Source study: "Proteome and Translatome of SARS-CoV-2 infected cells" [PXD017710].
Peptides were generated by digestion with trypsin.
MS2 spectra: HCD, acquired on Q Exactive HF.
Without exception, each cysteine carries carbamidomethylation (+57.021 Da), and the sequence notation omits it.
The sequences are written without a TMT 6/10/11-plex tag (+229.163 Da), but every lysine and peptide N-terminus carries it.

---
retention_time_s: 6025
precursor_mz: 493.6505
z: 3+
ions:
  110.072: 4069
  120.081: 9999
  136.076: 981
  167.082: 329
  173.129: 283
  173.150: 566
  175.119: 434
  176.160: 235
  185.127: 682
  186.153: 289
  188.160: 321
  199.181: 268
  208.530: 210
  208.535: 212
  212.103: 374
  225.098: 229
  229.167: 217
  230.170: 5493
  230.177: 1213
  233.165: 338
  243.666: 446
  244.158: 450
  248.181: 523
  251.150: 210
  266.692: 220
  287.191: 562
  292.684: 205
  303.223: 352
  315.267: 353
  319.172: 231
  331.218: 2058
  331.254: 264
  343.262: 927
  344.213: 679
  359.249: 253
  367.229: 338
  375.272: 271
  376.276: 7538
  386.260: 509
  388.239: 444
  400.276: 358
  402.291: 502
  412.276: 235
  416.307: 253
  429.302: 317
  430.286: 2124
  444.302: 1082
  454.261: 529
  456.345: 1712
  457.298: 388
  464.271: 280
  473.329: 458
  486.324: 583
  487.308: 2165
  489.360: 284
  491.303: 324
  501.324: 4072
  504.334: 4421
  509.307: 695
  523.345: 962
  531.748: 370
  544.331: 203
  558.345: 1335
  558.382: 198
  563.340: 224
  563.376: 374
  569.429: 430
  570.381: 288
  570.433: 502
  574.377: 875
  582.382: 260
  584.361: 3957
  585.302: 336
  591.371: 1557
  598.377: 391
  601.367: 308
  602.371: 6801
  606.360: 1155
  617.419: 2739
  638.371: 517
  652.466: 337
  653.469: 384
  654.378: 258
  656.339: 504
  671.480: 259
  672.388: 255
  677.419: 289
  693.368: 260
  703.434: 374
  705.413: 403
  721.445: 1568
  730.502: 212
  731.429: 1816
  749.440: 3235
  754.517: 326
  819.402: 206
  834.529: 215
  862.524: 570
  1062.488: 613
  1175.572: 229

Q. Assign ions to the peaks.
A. immonium F 120.081, intact tag 230.170, y2-NH3²⁺ 244.158, a1 303.223, b1 331.218, y1-NH3 359.249, y1 376.276, a2 402.291, b2-H2O 412.276, b2 430.286, a3 473.329, y2-H2O 486.324, y2-NH3 487.308, b3 501.324, y2 504.334, a4 574.377, b4-H2O 584.361, b4 602.371, y3 617.419, a5 721.445, y4 730.502, b5-H2O 731.429, b5 749.440, a6 834.529, b6 862.524

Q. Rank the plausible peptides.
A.
#1 TVATFILQK - 99%